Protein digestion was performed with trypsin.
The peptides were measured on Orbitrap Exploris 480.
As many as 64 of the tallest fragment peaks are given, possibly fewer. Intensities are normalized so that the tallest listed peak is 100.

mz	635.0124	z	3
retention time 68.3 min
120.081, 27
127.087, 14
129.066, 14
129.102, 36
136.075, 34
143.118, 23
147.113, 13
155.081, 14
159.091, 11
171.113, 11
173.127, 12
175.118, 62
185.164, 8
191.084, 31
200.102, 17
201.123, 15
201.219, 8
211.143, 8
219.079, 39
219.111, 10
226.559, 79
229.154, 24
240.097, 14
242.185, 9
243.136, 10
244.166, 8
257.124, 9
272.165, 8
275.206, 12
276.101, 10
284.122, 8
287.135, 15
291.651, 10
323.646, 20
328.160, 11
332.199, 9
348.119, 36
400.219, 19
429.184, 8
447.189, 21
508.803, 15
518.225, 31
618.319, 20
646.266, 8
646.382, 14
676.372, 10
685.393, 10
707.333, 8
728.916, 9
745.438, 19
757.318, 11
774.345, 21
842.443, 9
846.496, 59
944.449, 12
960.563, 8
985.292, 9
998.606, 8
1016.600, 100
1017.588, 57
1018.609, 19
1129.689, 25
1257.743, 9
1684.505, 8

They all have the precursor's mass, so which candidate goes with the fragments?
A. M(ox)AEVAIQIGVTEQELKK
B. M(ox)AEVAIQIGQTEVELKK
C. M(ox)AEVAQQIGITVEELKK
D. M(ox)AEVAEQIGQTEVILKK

C, namely M(ox)AEVAQQIGITVEELKK. Matched b and y ion counts: 7 for A, 9 for B, 16 for C and 7 for D.

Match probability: 0.99
Annotated peaks: y1 = 147.113, y2 = 275.206, y5 = 646.382, y6 = 745.438, y7 = 846.496, y9 = 1016.600, y9(2+) = 508.803, y10 = 1129.689, y11 = 1257.743, y13(2+) = 728.916, b2 = 219.079, b3 = 348.119, b4 = 447.189, b5 = 518.225, b7 = 774.345, b9 = 944.449, y1-H2O = 129.102, y9-H2O = 998.606, b2-CH4SO = 155.081, b3-CH4SO = 284.122, b4-H2O = 429.184, b7-NH3 = 757.318, a2 = 191.084, int(AQQ) = 328.160